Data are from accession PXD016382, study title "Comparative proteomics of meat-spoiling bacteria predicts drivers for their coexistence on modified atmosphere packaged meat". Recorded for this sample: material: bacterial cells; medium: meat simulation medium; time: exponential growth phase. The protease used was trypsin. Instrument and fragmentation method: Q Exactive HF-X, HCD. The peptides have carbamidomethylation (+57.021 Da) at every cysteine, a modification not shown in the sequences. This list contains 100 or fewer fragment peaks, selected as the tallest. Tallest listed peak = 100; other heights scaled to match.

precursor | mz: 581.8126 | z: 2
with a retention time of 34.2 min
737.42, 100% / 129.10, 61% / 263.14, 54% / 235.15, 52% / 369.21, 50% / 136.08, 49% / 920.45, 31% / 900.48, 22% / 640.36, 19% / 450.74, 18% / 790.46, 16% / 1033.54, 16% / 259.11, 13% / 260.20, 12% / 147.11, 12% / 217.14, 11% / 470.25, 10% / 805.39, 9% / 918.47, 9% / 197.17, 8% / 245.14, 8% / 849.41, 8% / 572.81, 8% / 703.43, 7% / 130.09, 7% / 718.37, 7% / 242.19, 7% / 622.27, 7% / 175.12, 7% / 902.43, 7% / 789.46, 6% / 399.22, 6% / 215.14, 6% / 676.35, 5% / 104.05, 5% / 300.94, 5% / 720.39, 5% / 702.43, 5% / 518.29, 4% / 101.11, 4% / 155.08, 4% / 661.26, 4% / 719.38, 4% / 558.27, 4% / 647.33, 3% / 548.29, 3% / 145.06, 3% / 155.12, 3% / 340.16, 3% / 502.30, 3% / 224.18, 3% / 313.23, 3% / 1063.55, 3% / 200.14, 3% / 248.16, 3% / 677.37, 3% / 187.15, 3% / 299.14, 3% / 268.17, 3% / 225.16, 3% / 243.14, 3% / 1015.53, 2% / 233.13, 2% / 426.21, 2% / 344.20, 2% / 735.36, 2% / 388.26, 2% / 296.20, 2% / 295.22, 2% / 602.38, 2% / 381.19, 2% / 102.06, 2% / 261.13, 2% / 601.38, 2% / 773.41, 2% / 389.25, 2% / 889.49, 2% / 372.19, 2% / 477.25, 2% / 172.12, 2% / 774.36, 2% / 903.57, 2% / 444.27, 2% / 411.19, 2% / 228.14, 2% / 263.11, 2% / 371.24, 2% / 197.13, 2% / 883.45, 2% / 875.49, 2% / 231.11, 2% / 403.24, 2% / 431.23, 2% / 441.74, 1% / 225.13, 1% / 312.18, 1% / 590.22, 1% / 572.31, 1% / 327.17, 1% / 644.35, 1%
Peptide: VYYPGLASHR
How sure: 0.99
Close rivals: n/a
PTMs: none
Formula: C54H79N15O14
Calculated monoisotopic mass: 1161.5931 Da
Precursor error: +15.1 ppm
Bond coverage: 8 of 9
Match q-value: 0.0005
Assignments:
m/z 136.08: immonium Y
m/z 155.08: internal-PG
m/z 175.12: y1
m/z 233.13: internal-YP-CO
m/z 235.15: a2
m/z 261.13: internal-YP
m/z 263.14: b2
m/z 268.17: internal-PGL
m/z 312.18: y2
m/z 369.21: y7²⁺
m/z 399.22: y3
m/z 426.21: b3
m/z 431.23: internal-YPGL
m/z 441.74: y8-H2O²⁺
m/z 450.74: y8²⁺
m/z 470.25: y4
m/z 572.81: precursor-H2O²⁺
m/z 640.36: y6
m/z 720.39: y7-NH3
m/z 737.42: y7
m/z 883.45: y8-NH3
m/z 900.48: y8
m/z 1063.55: y9